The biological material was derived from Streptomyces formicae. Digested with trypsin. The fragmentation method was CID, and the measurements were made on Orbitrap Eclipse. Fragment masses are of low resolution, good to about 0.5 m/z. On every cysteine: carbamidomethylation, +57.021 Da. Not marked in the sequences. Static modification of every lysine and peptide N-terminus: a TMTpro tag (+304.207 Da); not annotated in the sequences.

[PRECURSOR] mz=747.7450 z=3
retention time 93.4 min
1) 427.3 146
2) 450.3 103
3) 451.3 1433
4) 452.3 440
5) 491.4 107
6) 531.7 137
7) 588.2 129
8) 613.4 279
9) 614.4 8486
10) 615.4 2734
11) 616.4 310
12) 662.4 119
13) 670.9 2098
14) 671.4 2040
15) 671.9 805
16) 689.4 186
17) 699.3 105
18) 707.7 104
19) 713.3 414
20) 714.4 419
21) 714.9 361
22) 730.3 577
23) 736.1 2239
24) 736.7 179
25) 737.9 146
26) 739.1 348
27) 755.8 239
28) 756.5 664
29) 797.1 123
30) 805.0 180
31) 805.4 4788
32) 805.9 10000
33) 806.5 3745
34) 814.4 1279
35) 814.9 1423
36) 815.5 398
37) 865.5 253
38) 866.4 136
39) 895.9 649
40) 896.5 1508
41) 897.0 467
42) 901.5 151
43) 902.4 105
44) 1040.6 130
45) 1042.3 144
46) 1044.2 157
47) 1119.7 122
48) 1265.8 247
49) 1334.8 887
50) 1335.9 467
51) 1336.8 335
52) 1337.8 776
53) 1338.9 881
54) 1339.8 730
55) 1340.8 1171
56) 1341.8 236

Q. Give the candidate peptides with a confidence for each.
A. WLGGM[Oxidation]LTNFSTVYK (0.99)

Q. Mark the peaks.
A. [(451.3, "y1"), (452.3, "y1 M+1"), (614.4, "y2"), (615.4, "y2 M+1"), (670.9, "b9²⁺"), (713.3, "y3"), (714.4, "b10²⁺"), (755.8, "b11-H2O²⁺"), (805.9, "b12-H2O²⁺"), (814.4, "y4 or b12²⁺"), (865.5, "b5"), (866.4, "b5 M+1"), (895.9, "b13²⁺"), (1340.8, "b9"), (1341.8, "b9 M+1")]

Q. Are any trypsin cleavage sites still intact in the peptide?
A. Zero.

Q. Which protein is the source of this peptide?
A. Small ribosomal subunit protein uS2 (rpsB, A0A291QG86), residues 96 to 109.

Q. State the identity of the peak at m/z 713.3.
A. What appears at m/z 713.3 is y3, namely the last 3 residues (VYK), charge 1+.

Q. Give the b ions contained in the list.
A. b5, b9, b10 and b13.